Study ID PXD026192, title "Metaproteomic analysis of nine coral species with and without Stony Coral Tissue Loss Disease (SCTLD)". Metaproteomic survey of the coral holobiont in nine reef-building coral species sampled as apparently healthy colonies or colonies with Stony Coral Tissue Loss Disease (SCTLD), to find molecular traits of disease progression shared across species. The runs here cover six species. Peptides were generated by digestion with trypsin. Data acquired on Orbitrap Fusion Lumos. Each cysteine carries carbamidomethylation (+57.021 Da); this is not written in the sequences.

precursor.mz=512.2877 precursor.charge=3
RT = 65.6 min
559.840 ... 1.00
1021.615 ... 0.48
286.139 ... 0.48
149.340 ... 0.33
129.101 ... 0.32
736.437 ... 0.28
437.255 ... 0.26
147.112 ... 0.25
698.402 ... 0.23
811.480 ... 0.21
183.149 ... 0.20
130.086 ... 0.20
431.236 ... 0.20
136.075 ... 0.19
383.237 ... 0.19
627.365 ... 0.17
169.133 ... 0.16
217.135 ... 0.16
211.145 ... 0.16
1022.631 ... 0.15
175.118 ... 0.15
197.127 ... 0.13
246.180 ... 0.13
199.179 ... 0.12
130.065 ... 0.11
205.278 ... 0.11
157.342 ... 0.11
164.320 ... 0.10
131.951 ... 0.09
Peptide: DGLMPPLLAMIHVK
Reliability: near certain, 99%
Other contenders: none
PTMs: none; Theoretical neutral mass: 1533.8411 Da; Bonds covered: 9 of 13; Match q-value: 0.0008; Observed mass: 1533.841 Da; Order not fixed by the main ion series: D1-L3, P6-L7, M10-I11
Explained peaks:
ion	m/z
y1	147.112
y2	246.180
y3	383.237
y5	627.365
y6	698.402
y7	811.480
y9	1021.615
y10++	559.840
b3	286.139
y1-H2O	129.101
y1-NH3	130.086
PL-CO internal	183.149
PL internal	211.145